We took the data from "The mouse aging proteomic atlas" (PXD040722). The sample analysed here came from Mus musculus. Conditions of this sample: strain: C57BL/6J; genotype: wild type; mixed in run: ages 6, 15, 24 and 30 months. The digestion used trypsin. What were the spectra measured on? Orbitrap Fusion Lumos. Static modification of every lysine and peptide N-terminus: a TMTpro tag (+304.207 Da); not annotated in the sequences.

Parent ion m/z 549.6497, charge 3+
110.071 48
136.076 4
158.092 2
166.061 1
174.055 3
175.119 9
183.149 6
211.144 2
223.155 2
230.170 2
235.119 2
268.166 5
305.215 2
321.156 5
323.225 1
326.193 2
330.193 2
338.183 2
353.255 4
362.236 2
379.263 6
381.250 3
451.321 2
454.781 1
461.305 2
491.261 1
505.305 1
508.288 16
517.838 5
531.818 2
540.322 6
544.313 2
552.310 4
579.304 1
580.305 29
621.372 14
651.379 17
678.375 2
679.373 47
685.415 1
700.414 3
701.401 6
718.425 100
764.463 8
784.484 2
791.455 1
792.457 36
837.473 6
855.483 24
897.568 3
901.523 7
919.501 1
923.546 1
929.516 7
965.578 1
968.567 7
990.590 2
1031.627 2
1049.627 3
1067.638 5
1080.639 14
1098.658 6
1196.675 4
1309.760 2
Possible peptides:
* GW[Dioxidation]VIHPLGLYR	fairly high, 90%
Calculated monoisotopic mass: 1645.9265 Da; Precursor mass error: +0.5 ppm; Explained intensity: 82%; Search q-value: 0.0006; Precursor neutral mass: 1645.927 Da; Order not shown by the fragments: none
What each peak is:
175.119  y1
338.183  y2
508.288  y4
621.372  y5
718.425  y6
855.483  y7
968.567  y8
1067.638  y9
362.236  b1
580.305  b2
679.373  b3
792.457  b4
929.516  b5
1196.675  b8
1309.760  b9
158.092  y1-NH3
321.156  y2-NH3
491.261  y4-NH3
701.401  y6-NH3
552.310  a2
651.379  a3
764.463  a4
901.523  a5
183.149  int(PL-CO)
211.144  int(PL)
235.119  int(HP)
268.166  int(PLG)
381.250  int(PLGL)
544.313  int(PLGLY)
110.071  Imm-H
136.076  Imm-Y
305.215  tag ion